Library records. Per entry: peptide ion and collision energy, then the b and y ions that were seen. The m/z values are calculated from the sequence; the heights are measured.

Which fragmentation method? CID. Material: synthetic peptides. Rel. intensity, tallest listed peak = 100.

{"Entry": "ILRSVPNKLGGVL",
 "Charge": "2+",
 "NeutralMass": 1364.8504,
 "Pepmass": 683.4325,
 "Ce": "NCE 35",
 "data": {"227.175": [1, "b2"], "231.170": [1, "y2"], "288.192": [1, "y3"], "333.719": [1, "b6(2+)"], "345.213": [1, "y4"], "383.277": [7, "b3"], "390.740": [1, "b7(2+)"], "399.248": [1, "y8(2+)"], "448.782": [1, "y9(2+)"], "458.297": [3, "y5"], "470.309": [6, "b4"], "492.298": [1, "y10(2+)"], "511.329": [24, "b9(2+)"], "539.840": [12, "b10(2+)"], "568.351": [6, "b11(2+)"], "569.377": [100, "b5"], "570.348": [22, "y11(2+)"], "586.392": [6, "y6"], "617.885": [22, "b12(2+)"], "626.890": [17, "y12(2+)"], "666.430": [60, "b6"], "700.435": [1, "y7"], "780.473": [20, "b7"], "797.488": [34, "y8"], "896.556": [1, "y9"], "908.568": [27, "b8"], "983.588": [3, "y10"], "1021.652": [11, "b9"], "1078.673": [1, "b10"], "1135.695": [2, "b11"], "1139.690": [1, "y11"], "1234.763": [1, "b12"], "1252.774": [1, "y12"]}}

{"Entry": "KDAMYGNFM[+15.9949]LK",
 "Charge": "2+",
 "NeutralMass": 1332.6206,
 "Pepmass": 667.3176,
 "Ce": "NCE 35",
 "data": {"244.129": [19, "b2"], "260.197": [14, "y2"], "305.139": [1, "b5(2+)"], "315.166": [8, "b3"], "407.232": [13, "y3"], "446.207": [13, "b4"], "464.205": [2, "b8(2+)"], "510.238": [3, "y8(2+)"], "537.723": [2, "b9(2+)"], "545.757": [1, "y9(2+)"], "554.301": [10, "y4"], "594.265": [3, "b10(2+)"], "603.270": [3, "y10(2+)"], "609.270": [26, "b5"], "666.292": [1, "b6"], "725.365": [62, "y6"], "780.334": [6, "b7"], "888.428": [71, "y7"], "927.403": [7, "b8"], "1019.469": [30, "y8"], "1074.438": [34, "b9"], "1090.506": [59, "y9"], "1187.522": [42, "b10"], "1205.533": [100, "y10"]}}

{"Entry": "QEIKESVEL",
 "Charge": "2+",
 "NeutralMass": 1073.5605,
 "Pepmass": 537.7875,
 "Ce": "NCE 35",
 "data": {"250.147": [1, "b4(2+)"], "258.108": [13, "b2"], "261.145": [34, "y2"], "314.669": [1, "b5(2+)"], "358.185": [1, "b6(2+)"], "360.213": [9, "y3"], "371.193": [10, "b3"], "409.237": [7, "y7(2+)"], "447.245": [6, "y4"], "472.240": [100, "b8(2+)"], "473.758": [4, "y8(2+)"], "499.287": [1, "b4"], "576.288": [11, "y5"], "628.330": [2, "b5"], "704.383": [38, "y6"], "715.362": [5, "b6"], "814.430": [37, "b7"], "817.467": [32, "y7"], "943.473": [14, "b8"], "946.509": [1, "y8"]}}

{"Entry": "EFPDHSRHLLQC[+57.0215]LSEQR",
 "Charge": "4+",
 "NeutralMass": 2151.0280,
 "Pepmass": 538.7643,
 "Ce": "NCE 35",
 "data": {"175.119": [1, "y1"], "216.614": [1, "y3(2+)"], "260.130": [6, "y4(2+)"], "277.118": [2, "b2"], "290.468": [1, "b7(3+)"], "303.178": [8, "y2"], "313.632": [1, "b5(2+)"], "316.672": [1, "y5(2+)"], "336.155": [1, "b8(3+)"], "357.148": [1, "b6(2+)"], "374.171": [1, "b3"], "396.687": [2, "y6(2+)"], "411.544": [1, "b10(3+)"], "428.556": [1, "y10(3+)"], "432.220": [17, "y3"], "435.199": [1, "b7(2+)"], "454.230": [7, "b11(3+)"], "460.716": [4, "y7(2+)"], "480.589": [1, "y11(3+)"], "489.198": [1, "b4"], "503.728": [4, "b8(2+)"], "507.574": [6, "b12(3+)"], "517.258": [2, "y8(2+)"], "519.252": [100, "y4"], "555.286": [3, "y13(3+)"], "560.270": [1, "b9(2+)"], "573.800": [1, "y9(2+)"], "574.279": [4, "b14(3+)"], "593.629": [1, "y14(3+)"], "616.812": [3, "b10(2+)"], "626.257": [23, "b5"], "632.336": [9, "y5"], "642.330": [1, "y10(2+)"], "659.979": [1, "b16(3+)"], "675.002": [1, "y16(3+)"], "713.289": [1, "b6"], "720.380": [2, "y11(2+)"], "760.857": [10, "b12(2+)"], "792.367": [4, "y6"], "817.399": [3, "b13(2+)"], "832.426": [1, "y13(2+)"], "860.915": [1, "b14(2+)"], "920.425": [1, "y7"], "925.436": [1, "b15(2+)"], "938.466": [1, "y15(2+)"], "989.465": [1, "b16(2+)"], "1006.449": [1, "b8"]}}

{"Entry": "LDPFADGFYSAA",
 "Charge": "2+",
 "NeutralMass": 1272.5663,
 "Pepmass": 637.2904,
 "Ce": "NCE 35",
 "data": {"229.118": [4, "b2"], "248.124": [11, "y3"], "326.171": [3, "b3"], "411.187": [44, "y4"], "473.239": [27, "b4"], "544.277": [84, "b5"], "558.256": [12, "y5"], "615.277": [100, "y6"], "659.304": [79, "b6"], "716.325": [10, "b7"], "730.304": [78, "y7"], "801.341": [31, "y8"], "863.393": [65, "b8"], "948.410": [1, "y9"], "1026.457": [32, "b9"], "1045.463": [6, "y10"], "1113.489": [10, "b10"], "1160.490": [1, "y11"], "1184.526": [3, "b11"]}}

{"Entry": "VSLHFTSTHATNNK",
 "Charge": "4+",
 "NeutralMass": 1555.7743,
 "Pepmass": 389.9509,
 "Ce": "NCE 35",
 "data": {"131.081": [1, "y2(2+)"], "147.113": [1, "y1"], "187.108": [3, "b2"], "188.103": [1, "y3(2+)"], "219.129": [1, "b4(2+)"], "261.156": [2, "y2"], "262.468": [1, "y7(3+)"], "274.145": [1, "y5(2+)"], "291.479": [1, "y8(3+)"], "292.663": [1, "b5(2+)"], "300.192": [1, "b3"], "325.161": [1, "y9(3+)"], "337.507": [2, "b9(3+)"], "342.675": [1, "y6(2+)"], "343.187": [1, "b6(2+)"], "361.186": [1, "b10(3+)"], "374.184": [3, "y10(3+)"], "375.199": [1, "y3"], "419.871": [9, "y11(3+)"], "437.227": [3, "b8(2+)"], "437.251": [3, "b4"], "457.565": [27, "y12(3+)"], "470.897": [2, "b13(3+)"], "476.246": [1, "y4"], "486.576": [100, "y13(3+)"], "487.239": [49, "y9(2+)"], "505.756": [1, "b9(2+)"], "547.283": [1, "y5"], "560.773": [5, "y10(2+)"], "584.319": [1, "b5"], "591.799": [1, "b11(2+)"], "684.342": [1, "y6"], "685.367": [1, "b6"], "685.844": [1, "y12(2+)"], "729.360": [1, "y13(2+)"], "785.390": [1, "y7"], "873.446": [1, "b8"]}}

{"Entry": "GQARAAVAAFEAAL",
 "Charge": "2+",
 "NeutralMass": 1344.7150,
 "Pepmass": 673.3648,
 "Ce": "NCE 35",
 "data": {"203.139": [1, "y2"], "257.124": [1, "b3"], "274.176": [1, "y3"], "403.219": [3, "y4"], "413.226": [2, "b4"], "472.259": [20, "b10(2+)"], "484.263": [5, "b5"], "536.780": [8, "b11(2+)"], "550.287": [10, "y5"], "555.300": [3, "b6"], "572.299": [29, "b12(2+)"], "580.825": [1, "y12(2+)"], "607.817": [100, "b13(2+)"], "621.324": [3, "y6"], "654.368": [8, "b7"], "692.361": [4, "y7"], "725.405": [6, "b8"], "791.430": [2, "y8"], "796.442": [11, "b9"], "862.467": [1, "y9"], "933.504": [1, "y10"], "943.511": [8, "b10"], "1072.553": [5, "b11"], "1089.605": [1, "y11"], "1143.591": [3, "b12"], "1160.642": [1, "y12"], "1214.628": [1, "b13"]}}

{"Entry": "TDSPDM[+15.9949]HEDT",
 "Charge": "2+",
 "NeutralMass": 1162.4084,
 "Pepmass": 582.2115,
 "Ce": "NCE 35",
 "data": {"217.082": [31, "b2"], "235.092": [5, "y2"], "304.114": [22, "b3"], "324.618": [1, "y5(2+)"], "364.135": [3, "y3"], "382.132": [4, "y6(2+)"], "400.648": [3, "b7(2+)"], "401.167": [2, "b4"], "430.658": [21, "y7(2+)"], "465.169": [35, "b8(2+)"], "474.174": [100, "y8(2+)"], "501.194": [26, "y4"], "516.194": [32, "b5"], "522.682": [46, "b9(2+)"], "531.688": [15, "y9(2+)"], "648.229": [12, "y5"], "663.229": [3, "b6"], "763.256": [18, "y6"], "800.288": [6, "b7"], "860.309": [68, "y7"], "929.331": [17, "b8"], "947.341": [62, "y8"], "1044.357": [6, "b9"], "1062.368": [3, "y9"]}}

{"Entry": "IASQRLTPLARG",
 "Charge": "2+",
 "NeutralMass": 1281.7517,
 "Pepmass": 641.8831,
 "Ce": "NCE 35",
 "data": {"185.128": [2, "b2"], "232.140": [1, "y2"], "272.160": [5, "b3"], "303.178": [5, "y3"], "335.206": [3, "b6(2+)"], "364.227": [5, "y7(2+)"], "400.219": [5, "b4"], "416.262": [10, "y4"], "434.256": [10, "b8(2+)"], "442.277": [15, "y8(2+)"], "490.798": [6, "b9(2+)"], "506.307": [15, "y9(2+)"], "513.314": [95, "y5"], "526.317": [9, "b10(2+)"], "556.320": [43, "b5"], "585.341": [27, "y11(2+)"], "604.367": [100, "b11(2+)"], "614.362": [87, "y6"], "669.404": [9, "b6"], "727.446": [72, "y7"], "770.452": [56, "b7"], "867.505": [12, "b8"], "883.547": [1, "y8"], "980.589": [25, "b9"], "1011.606": [1, "y9"], "1051.626": [22, "b10"], "1098.638": [1, "y10"]}}

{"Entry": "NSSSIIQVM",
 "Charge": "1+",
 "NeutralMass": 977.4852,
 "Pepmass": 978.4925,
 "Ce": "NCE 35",
 "data": {"289.114": [1, "b3"], "376.146": [1, "b4"], "377.185": [2, "y3"], "489.230": [5, "b5"], "490.269": [7, "y4"], "602.314": [15, "b6"], "603.353": [2, "y5"], "690.385": [2, "y6"], "730.373": [20, "b7"], "777.417": [5, "y7"], "829.441": [100, "b8"], "864.450": [1, "y8"]}}

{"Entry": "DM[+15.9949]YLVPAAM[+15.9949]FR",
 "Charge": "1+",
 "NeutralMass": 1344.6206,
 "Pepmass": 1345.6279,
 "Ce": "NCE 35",
 "data": {"426.133": [1, "b3"], "469.223": [1, "y3"], "539.217": [1, "b4"], "638.285": [2, "b5"], "708.350": [3, "y6"], "735.338": [1, "b6"], "806.375": [1, "b7"], "807.418": [2, "y7"], "877.412": [1, "b8"], "920.502": [1, "y8"], "1024.448": [1, "b9"], "1083.566": [4, "y9"], "1171.516": [1, "b10"], "1230.601": [100, "y10"]}}

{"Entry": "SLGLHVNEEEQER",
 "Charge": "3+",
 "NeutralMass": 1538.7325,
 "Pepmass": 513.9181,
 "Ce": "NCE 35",
 "data": {"152.584": [1, "y2(2+)"], "175.119": [1, "y1"], "201.123": [6, "b2"], "216.614": [1, "y3(2+)"], "254.648": [1, "b5(2+)"], "258.145": [1, "b3"], "281.135": [1, "y4(2+)"], "304.162": [1, "y2"], "304.182": [1, "b6(2+)"], "345.656": [1, "y5(2+)"], "361.203": [1, "b7(2+)"], "371.229": [1, "b4"], "410.178": [1, "y6(2+)"], "425.725": [1, "b8(2+)"], "432.220": [3, "y3"], "467.199": [1, "y7(2+)"], "490.246": [5, "b9(2+)"], "508.288": [1, "b5"], "516.733": [1, "y8(2+)"], "554.767": [2, "b10(2+)"], "561.263": [6, "y4"], "585.263": [2, "y9(2+)"], "607.356": [1, "b6"], "618.796": [1, "b11(2+)"], "641.805": [2, "y10(2+)"], "670.315": [100, "y11(2+)"], "683.318": [1, "b12(2+)"], "690.305": [2, "y5"], "721.399": [1, "b7"], "726.857": [1, "y12(2+)"], "819.348": [1, "y6"], "850.442": [1, "b8"], "933.391": [1, "y7"], "979.484": [1, "b9"], "1032.459": [1, "y8"], "1108.527": [1, "b10"], "1169.518": [1, "y9"]}}